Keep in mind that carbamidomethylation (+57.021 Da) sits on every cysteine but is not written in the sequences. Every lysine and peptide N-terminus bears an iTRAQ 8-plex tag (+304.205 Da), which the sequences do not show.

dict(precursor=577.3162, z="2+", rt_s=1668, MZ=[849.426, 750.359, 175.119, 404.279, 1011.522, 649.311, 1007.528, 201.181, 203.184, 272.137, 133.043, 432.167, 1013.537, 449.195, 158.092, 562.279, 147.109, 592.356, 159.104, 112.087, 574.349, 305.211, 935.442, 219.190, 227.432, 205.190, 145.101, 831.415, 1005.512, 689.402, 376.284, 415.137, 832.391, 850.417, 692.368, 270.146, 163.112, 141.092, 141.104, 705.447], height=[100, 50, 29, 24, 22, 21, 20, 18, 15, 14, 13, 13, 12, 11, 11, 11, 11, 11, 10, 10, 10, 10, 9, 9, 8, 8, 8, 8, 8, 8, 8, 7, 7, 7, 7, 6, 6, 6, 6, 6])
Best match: VTSLCNR
Estimated probability: 99%
Runners-up: none
Elemental formula: C40[13C]7H84N15[15N]O15S; Calculated mass: 1152.6228 Da; Error: -4.3 ppm; Matched intensity: 40%; Observed mass: 1152.618 Da; Order not shown by the fragments: C5-N6
Fragment assignments:
ion	m/z
imm(R-NH3)	112.087
imm(C(cam))	133.043
y1-NH3	158.092
y1	175.119
y2-NH3	272.137
a1	376.284
b1	404.279
y3-NH3	432.167
y3	449.195
y4	562.279
b3-H2O	574.349
y5	649.311
b4	705.447
y6	750.359

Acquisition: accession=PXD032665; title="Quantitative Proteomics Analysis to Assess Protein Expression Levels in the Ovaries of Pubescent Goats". Derived from Capra hircus. Sample conditions: strain: Anhui white goat; material: ovary; itraq mix: prepubertal and pubertal ovaries. The digest was prepared with trypsin. Measured on Q Exactive HF.